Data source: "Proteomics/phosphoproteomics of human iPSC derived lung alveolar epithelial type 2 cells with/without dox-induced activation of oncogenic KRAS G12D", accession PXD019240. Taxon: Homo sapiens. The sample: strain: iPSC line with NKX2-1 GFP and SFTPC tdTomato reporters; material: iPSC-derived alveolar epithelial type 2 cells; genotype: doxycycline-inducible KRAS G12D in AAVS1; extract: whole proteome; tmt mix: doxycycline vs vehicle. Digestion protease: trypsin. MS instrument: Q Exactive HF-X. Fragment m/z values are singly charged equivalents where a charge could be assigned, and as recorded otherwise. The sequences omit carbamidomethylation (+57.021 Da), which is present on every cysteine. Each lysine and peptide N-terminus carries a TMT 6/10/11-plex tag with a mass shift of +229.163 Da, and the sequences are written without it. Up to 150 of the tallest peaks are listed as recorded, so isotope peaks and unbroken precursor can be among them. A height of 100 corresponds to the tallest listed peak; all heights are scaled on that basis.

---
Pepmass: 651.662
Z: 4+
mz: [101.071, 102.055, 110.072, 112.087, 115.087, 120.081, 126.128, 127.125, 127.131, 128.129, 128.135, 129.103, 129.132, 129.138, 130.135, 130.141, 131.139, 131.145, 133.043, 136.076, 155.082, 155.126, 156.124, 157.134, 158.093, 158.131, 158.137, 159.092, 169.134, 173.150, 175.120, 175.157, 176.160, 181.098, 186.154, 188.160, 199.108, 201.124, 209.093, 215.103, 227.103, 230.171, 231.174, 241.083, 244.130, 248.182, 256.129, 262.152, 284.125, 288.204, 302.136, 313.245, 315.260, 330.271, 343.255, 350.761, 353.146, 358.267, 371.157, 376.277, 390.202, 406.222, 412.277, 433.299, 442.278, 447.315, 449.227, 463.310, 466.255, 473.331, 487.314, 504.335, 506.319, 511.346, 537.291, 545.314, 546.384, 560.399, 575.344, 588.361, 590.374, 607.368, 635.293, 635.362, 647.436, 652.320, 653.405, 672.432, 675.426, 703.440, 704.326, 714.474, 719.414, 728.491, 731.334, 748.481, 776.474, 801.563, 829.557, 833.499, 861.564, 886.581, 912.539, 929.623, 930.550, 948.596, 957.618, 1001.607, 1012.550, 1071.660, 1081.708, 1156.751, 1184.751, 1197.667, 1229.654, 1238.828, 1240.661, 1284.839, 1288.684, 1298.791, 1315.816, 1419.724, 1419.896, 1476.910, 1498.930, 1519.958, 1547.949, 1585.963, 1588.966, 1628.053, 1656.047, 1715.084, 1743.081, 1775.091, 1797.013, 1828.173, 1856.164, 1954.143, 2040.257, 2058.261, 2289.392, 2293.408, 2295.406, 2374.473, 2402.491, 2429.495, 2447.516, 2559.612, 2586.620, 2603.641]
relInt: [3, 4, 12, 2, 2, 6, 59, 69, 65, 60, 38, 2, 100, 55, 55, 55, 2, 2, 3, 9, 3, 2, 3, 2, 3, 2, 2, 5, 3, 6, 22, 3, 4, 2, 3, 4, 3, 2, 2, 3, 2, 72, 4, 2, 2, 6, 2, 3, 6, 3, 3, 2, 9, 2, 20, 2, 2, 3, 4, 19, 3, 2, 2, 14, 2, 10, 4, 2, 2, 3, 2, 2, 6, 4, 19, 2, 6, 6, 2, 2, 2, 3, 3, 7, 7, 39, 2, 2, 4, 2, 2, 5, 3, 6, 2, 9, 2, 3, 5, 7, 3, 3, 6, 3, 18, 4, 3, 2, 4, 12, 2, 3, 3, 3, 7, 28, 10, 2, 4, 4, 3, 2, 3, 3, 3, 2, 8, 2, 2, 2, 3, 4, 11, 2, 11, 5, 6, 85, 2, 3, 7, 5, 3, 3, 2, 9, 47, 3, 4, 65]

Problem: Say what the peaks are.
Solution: immonium E 102.06 | reporter ion 126.13 | reporter ion 127.13 | reporter ion 127.13 | reporter ion 128.13 | reporter ion 128.14 | reporter ion 129.13 | reporter ion 129.14 | reporter ion 130.14 | reporter ion 130.14 | reporter ion 131.14 | reporter ion 131.15 | whole tag 230.17 | whole tag isotope 231.17 | a1 315.26 | b1 343.26 | b2^2 350.76 | y1-18 358.27 | y1 376.28 | y2 433.30 | y3 546.38 | y4 647.44 | y5 748.48 | a3 801.56 | b3 829.56 | y6 861.56 | b4 886.58 | a5 929.62 | y7 948.60 | b5 957.62 | b6 1071.66 | a7 1156.75 | b7 1184.75 | b8 1298.79 | y9 1419.90 | a9 1628.05 | b9 1656.05 | a10 1715.08 | b10 1743.08 | y13 1775.09 | a11 1828.17 | b11 1856.16 | b13-18 2040.26 | b13 2058.26 | precursor 2603.64

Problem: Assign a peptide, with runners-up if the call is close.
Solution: LKEGANINKSLTTLGK
Confidence: 99%
Alternatives: none

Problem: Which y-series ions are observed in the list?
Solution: y1, y2, y3, y4, y5, y6, y7, y9 and y13.